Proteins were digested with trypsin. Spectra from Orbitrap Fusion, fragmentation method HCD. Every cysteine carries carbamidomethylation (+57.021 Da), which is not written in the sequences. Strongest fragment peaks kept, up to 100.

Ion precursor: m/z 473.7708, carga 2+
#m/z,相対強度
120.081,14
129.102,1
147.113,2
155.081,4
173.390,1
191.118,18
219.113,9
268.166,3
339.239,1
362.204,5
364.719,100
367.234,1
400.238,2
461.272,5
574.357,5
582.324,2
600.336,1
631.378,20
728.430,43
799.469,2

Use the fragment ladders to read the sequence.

Precursor m/z 473.7708, charge 2+, neutral mass 945.527 Da.

In the y series, reading runs from the C-terminus and begins at water plus a proton (19.018):
y1 147.113: +128.095 = K
y? 362.204: +215.091 = a gap consistent with N + T, or Q + S
y? 461.272: +99.068 = V
y? 574.357: +113.085 = L/I
y? 631.378: +57.021 = G
y? 728.430: +97.052 = P
y? 799.469: +71.039 = A
The gap from the last y ion to the whole peptide (MH+) is 147.07, which corresponds to F

What the steps support is FAPGLV(215.091 Da)K; they leave the rest open. Each L may be isoleucine.

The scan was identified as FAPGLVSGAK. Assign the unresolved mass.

215.091: SGA, 215.091 by calculation
Whole peptide: calculated 945.528 Da, measured 945.527.

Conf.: near certain, 99%
Assigned peaks: 147.113 (y1 +K) | 362.204 (y4 +SGA) | 461.272 (y5 +V) | 574.357 (y6 +L) | 631.378 (y7 +G) | 728.430 (y8 +P) | 364.719 (y8^2) | 799.469 (y9 +A) | 400.238 (y9^2) | 219.113 (b2 +FA) | 129.102 (y1-H2O) | 191.118 (a2) | 155.081 (PG internal) | 268.166 (PGL internal) | 367.234 (PGLV internal) | 120.081 (immonium F)